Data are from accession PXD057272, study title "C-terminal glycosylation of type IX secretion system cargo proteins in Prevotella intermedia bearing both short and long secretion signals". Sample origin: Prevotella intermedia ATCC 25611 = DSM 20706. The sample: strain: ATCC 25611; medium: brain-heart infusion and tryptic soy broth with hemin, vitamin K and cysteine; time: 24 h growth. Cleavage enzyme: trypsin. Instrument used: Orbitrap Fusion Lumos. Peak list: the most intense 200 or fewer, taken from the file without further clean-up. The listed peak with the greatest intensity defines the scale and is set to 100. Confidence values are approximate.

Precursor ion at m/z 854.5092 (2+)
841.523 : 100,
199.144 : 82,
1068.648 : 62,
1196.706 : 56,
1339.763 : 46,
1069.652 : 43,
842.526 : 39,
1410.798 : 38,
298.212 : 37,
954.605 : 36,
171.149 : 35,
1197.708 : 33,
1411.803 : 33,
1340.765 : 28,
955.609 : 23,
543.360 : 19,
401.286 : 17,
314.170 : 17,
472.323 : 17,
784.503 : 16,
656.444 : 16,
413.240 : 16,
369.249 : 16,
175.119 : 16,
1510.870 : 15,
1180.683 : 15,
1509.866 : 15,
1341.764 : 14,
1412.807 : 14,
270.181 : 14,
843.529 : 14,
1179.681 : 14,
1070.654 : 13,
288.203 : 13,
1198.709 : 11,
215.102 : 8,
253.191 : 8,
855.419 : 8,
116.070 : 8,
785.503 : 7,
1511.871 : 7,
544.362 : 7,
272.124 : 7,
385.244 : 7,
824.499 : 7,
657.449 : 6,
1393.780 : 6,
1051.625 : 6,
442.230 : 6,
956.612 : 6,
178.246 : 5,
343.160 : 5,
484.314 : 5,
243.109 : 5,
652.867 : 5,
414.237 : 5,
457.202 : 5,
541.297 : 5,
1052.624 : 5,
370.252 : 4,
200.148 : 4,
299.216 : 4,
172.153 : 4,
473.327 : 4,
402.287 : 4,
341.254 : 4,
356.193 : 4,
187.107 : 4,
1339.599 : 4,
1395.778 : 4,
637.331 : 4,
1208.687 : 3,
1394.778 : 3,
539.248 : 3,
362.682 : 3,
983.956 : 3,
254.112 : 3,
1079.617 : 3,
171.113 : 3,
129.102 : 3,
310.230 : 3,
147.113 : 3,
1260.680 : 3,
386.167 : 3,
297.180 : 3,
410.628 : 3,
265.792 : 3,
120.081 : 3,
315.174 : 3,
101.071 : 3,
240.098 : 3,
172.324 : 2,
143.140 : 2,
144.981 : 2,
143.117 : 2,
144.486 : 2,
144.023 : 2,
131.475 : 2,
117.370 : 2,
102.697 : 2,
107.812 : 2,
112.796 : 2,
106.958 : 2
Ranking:
1. VVVAE[Methyl]QNLGQLAALLR: 0.90
Modifications: methylation on E5 | Chemical formula: C76H134N22O22 | Mass error: -0.3 ppm | Share of listed intensity explained: 90% | Cleavages seen: 14 of 15 | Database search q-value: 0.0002 | Measured neutral mass: 1707.004 Da
Fragment assignments: 175.119 is y1 +R | 288.203 is y2 +L | 401.286 is y3 +L | 472.323 is y4 +A | 543.360 is y5 +A | 656.444 is y6 +L | 784.503 is y7 +Q | 841.523 is y8 +G | 954.605 is y9 +L | 1068.648 is y10 +N | 1196.706 is y11 +Q | 1339.763 is y12 +E[Methyl] | 1410.798 is y13 +A | 1509.866 is y14 +V | 199.144 is b2 +VV | 298.212 is b3 +V | 369.249 is b4 +A | 824.499 is y8-NH3 | 1051.625 is y10-NH3 | 1179.681 is y11-NH3 | 1393.780 is y13-NH3 | 171.149 is a2 | 341.254 is a4 | 143.117 is internal VA-CO | 171.113 is internal VA | 187.107 is internal AE[Methyl]-CO | 215.102 is internal AE[Methyl] | 243.109 is internal QN | 254.112 is internal E[Methyl]Q-H2O | 270.181 is internal VVA | 272.124 is internal E[Methyl]Q | 314.170 is internal VAE[Methyl] | 343.160 is internal AE[Methyl]Q | 356.193 is internal QNL | 386.167 is internal E[Methyl]QN | 413.240 is internal VVAE[Methyl] | 442.230 is internal VAE[Methyl]Q | 457.202 is internal AE[Methyl]QN | 101.071 is Imm-Q | 172.153 is a2 13C | 200.148 is b2 13C | 299.216 is b3 13C | 315.174 is internal VAE[Methyl] 13C | 370.252 is b4 13C | 402.287 is y3 13C | 473.327 is y4 13C | 544.362 is y5 13C | 657.449 is y6 13C | 785.503 is y7 13C | 842.526 is y8 13C | 843.529 is y8 13C2 | 955.609 is y9 13C | 956.612 is y9 13C2 | 1052.624 is y10-NH3 13C | 1069.652 is y10 13C | 1070.654 is y10 13C2 | 1180.683 is y11-NH3 13C | 1197.708 is y11 13C | 1198.709 is y11 13C2 | 1340.765 is y12 13C | 1341.764 is y12 13C2 | 1394.778 is y13-NH3 13C | 1395.778 is y13-NH3 13C2 | 1411.803 is y13 13C | 1412.807 is y13 13C2 | 1510.870 is y14 13C | 1511.871 is y14 13C2